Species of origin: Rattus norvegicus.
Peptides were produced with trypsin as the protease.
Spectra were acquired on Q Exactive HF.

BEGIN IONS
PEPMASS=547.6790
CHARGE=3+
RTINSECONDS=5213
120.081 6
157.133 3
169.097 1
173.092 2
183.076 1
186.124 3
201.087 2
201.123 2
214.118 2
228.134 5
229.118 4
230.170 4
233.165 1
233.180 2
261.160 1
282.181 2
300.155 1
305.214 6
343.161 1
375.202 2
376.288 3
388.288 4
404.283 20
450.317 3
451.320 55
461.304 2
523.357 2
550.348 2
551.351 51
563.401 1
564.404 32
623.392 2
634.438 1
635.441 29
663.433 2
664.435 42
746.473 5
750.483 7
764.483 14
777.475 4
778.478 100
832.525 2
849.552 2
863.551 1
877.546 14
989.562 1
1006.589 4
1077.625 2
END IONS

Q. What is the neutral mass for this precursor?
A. From (m/z − 1.00728) × 3 we get 1640.015 Da.

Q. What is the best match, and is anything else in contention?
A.
#1 [+304.2071]-VFLNVEALK[+304.2071] (0.99)

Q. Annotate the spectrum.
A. 451.320 y1; 564.404 y2; 635.441 y3; 764.483 y4; 863.551 y5; 404.283 b1; 551.351 b2; 664.435 b3; 778.478 b4; 877.546 b5; 1006.589 b6; 1077.625 b7; 746.473 y4-H2O; 989.562 b6-NH3; 376.288 a1; 523.357 a2; 750.483 a4; 849.552 a5; 173.092 int EA-CO; 183.076 int EA-H2O; 186.124 int NV-CO; 201.087 int EA; 201.123 int VE-CO; 214.118 int NV; 228.134 int LN; 229.118 int VE; 233.165 int FL-CO; 261.160 int FL; 300.155 int VEA; 343.161 int NVE; 375.202 int FLN; 120.081 immonium F; 305.214 cleaved tag

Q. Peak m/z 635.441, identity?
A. What appears at m/z 635.441 is y3, namely the last 3 residues (ALK), charge 1+.

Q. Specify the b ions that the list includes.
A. b1, b2, b3, b4, b5, b6 and b7.

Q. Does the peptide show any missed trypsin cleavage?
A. No missed cleavages.